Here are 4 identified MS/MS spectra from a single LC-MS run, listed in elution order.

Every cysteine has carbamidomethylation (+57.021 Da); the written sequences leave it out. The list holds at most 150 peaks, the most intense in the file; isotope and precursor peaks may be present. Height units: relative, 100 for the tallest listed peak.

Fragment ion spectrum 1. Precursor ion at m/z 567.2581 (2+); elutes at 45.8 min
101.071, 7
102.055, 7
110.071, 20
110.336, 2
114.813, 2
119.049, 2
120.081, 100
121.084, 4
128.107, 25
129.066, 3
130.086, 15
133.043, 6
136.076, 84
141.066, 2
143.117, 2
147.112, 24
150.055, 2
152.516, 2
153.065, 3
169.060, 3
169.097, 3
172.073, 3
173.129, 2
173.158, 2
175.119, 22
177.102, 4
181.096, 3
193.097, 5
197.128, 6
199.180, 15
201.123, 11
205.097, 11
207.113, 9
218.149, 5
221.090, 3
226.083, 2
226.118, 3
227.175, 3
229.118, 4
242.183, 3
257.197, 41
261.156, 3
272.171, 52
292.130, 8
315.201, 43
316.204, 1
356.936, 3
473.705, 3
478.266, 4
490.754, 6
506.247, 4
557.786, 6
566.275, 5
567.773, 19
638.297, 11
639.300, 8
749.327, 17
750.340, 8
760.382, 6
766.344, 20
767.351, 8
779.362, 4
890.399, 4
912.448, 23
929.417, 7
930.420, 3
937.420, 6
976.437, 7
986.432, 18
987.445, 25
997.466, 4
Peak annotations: y1+ +K (147.112); y2+ +A (218.149); y3+ +P (315.201); y4+ +Y (478.266); y5+ +C (638.297); y6+ +Q (766.344); y7+ +Y (929.417); y8+ +G (986.432); b2+ +FG (205.097); y1-NH3+ (130.086); y2-NH3+ (201.123); y6-NH3+ (749.327); a2+ (177.102); int. PA (169.097); int. GY-CO (193.097); int. GY (221.090); int. YQ (292.130); immonium Q (101.071); immonium F (120.081); immonium C(cam) (133.043); immonium Y (136.076); immonium F iso1 (121.084); y3+ iso1 (316.204); y5+ iso1 (639.300); y6+ iso1 (767.351); y7+ iso1 (930.420)
What it could be:
* FGYQCYPAK (99%)
PTMs: only the fixed ones
Protein match: Dynein heavy chain at 16F (Dhc16F, Q9VWZ3)
Position in protein: 1235-1243
Organism: Drosophila melanogaster

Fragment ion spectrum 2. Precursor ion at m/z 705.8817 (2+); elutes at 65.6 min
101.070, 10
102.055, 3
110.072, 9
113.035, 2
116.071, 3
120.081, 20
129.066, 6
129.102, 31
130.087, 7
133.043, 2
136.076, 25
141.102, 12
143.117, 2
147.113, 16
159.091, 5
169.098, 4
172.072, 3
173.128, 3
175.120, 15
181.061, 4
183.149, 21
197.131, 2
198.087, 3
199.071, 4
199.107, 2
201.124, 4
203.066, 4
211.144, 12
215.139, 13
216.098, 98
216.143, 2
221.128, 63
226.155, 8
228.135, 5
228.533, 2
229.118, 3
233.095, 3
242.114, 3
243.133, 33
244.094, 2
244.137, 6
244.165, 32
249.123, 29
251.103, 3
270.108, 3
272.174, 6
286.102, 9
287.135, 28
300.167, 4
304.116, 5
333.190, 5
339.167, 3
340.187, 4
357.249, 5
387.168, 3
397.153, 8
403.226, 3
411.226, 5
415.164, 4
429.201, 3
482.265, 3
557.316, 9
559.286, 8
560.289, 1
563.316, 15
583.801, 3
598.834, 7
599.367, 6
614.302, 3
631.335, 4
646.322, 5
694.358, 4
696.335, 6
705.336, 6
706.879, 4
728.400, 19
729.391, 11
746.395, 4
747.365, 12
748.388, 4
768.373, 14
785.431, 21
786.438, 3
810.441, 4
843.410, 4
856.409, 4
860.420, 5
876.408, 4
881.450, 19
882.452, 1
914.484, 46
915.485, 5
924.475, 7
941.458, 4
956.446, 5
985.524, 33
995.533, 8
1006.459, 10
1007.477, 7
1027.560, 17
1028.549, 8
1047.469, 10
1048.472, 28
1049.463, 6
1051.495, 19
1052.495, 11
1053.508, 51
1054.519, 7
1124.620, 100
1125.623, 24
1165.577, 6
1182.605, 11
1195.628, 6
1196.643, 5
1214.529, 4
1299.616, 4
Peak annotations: y1+ +K (147.113); y2+ +P (244.165); y3+ +L (357.249); y7+ (785.431); y8+ +E (914.484); y9+ +L (1027.560); y10+ +P (1124.620); b2+ +TN (216.098); b3+ +A (287.135); y1-H2O+ (129.102); y1-NH3+ (130.087); y2-H2O+ (226.155); b2-H2O+ (198.087); b2-NH3+ (199.071); b3-NH3+ (270.108); int. PLE (340.187); int. APLE (411.226); immonium E (102.055); y7+ iso1 (786.438); y8+ iso1 (915.485); y10+ iso1 (1125.623)
What it could be:
* TNAPLEADLELPK (90%)
PTMs: none

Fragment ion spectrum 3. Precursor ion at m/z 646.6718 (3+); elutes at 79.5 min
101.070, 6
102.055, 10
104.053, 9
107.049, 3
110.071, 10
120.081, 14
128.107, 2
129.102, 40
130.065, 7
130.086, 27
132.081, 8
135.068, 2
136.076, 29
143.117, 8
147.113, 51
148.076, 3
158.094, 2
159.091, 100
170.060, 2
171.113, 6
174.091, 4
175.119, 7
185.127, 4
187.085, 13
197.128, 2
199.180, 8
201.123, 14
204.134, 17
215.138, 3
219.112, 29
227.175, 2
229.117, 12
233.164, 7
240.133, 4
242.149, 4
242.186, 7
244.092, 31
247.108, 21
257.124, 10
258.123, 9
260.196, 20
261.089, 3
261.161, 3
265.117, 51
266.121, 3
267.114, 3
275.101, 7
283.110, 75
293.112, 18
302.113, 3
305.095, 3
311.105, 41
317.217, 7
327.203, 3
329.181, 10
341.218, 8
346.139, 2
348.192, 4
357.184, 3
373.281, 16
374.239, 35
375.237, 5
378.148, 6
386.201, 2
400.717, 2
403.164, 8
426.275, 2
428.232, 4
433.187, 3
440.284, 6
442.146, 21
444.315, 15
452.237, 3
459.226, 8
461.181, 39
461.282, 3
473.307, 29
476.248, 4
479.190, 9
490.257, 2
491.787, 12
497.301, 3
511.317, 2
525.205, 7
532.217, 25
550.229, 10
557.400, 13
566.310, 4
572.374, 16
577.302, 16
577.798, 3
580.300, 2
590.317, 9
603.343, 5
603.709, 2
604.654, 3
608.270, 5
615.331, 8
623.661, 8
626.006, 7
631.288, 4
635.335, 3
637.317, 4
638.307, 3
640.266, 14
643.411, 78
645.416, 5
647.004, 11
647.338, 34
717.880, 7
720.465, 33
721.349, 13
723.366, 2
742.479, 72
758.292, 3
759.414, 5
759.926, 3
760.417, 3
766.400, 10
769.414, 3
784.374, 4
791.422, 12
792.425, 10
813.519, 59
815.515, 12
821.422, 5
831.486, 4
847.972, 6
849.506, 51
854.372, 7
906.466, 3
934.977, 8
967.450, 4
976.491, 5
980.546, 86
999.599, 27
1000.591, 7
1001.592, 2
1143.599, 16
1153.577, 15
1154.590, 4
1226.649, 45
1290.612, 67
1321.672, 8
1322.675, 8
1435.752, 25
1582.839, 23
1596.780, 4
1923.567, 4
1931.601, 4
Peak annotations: y1+ +K (147.113); y2+ +L (260.196); y3+ +L (373.281); y5+ +M(ox)D (635.335); y6+ +W (821.422); y10+ (1321.672); y11++ +L (717.880); y12++ +F (791.422); y13++ +L (847.972); b3+ +AGD (244.092); y1-H2O+ (129.102); y1-NH3+ (130.086); y2-H2O+ (242.186); a2+ (101.070); immonium E (102.055); immonium M (104.053); immonium F (120.081); immonium W (159.091); y10+ iso1 (1322.675)
What it could be:
* AGDLFLKDKEWM(ox)DLLK (99%)
PTMs: oxidation on M12
Protein match: Glutamate dehydrogenase (bb8, Q9VCN3)
Position in protein: 258-273
Organism: Drosophila melanogaster
Likely interfering peptide: EYWAVAVVGLGK, charge 2, m/z 646.36; its peaks: y2+ (204.134); b2+ (293.112); y3+ (317.217); y4+ (374.239); y5+ (473.307); b3+ (479.190); b4+ (550.229); y6+ (572.374); y7+ (643.411); y8+ (742.479); y9+ (813.519); y10+ (999.599)

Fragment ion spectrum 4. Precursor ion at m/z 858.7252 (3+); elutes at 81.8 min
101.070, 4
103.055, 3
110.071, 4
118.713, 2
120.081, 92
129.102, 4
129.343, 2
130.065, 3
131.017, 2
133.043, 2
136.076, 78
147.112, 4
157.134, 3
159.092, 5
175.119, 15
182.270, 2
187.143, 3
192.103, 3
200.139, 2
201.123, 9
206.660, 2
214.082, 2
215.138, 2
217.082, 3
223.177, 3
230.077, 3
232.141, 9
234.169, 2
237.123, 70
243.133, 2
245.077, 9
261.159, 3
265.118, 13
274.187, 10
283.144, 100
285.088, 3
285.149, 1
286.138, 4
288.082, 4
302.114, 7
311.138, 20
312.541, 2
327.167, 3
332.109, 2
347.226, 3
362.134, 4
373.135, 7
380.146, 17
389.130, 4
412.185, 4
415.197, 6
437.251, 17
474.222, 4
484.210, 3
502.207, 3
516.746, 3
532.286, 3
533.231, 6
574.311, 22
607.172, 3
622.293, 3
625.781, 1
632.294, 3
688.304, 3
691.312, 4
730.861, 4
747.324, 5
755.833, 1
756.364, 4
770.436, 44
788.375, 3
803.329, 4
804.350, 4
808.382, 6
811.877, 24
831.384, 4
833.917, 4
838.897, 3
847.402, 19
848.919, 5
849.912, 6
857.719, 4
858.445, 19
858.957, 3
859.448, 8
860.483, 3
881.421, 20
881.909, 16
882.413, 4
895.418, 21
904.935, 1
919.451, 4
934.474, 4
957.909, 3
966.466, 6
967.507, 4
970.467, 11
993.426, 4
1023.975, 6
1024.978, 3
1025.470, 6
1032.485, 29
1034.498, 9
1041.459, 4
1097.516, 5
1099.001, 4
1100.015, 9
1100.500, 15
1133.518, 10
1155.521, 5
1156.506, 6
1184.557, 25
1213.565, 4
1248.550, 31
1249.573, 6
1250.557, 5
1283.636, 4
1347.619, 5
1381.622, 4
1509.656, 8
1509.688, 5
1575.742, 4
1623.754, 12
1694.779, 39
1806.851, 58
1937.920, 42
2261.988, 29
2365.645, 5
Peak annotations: y1+ +R (175.119); y2+ +G (232.141); y5+ +SNV (532.286); y7+ +FE (808.382); y8+ +S (895.418); y9+ +H (1032.485); y9++ (516.746); y13+ (1509.656); y14++ +I (811.877); y15++ +A (847.402); y16+ +L (1806.851); y17+ +M (1937.920); y20++ +DEQ (1155.521); b2+ +TY (265.118); b3+ +D (380.146); y15-NH3++ (838.897); b3-H2O+ (362.134); a2+ (237.123); int. IE-CO (215.138); int. ES (217.082); int. IE (243.133); int. DE (245.077); int. DEQ (373.135); immonium Q (101.070); immonium H (110.071); immonium F (120.081); immonium Y (136.076)
What it could be:
* TYDEQMLAIESNFHSFESNVGR (99%)
PTMs: none
Protein match: Malic enzyme (Menl-1, Q86NT5)
Position in protein: 81-102
Organism: Drosophila melanogaster
Likely interfering peptide: FYTDDGIWDIVGCNM(ox)PVHYVR, charge 3, m/z 858.39; its peaks: y2+ (274.187); b2+ (311.138); b3+ (412.185); y3+ (437.251); y4+ (574.311); y6+ (770.436); y13+ (1575.742)

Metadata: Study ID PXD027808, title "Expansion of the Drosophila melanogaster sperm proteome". Source organism: Drosophila melanogaster. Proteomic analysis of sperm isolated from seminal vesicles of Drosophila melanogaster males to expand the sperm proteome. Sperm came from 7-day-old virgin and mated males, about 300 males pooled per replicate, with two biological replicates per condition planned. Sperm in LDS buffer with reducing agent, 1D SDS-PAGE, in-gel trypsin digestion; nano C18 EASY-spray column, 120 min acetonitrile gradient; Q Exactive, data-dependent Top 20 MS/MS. Conditions of this sample: strain: w1118; material: sperm from seminal vesicles; time: 7 days old; medium: cornmeal medium. Protein digestion was performed with trypsin. The measurements were made on Q Exactive.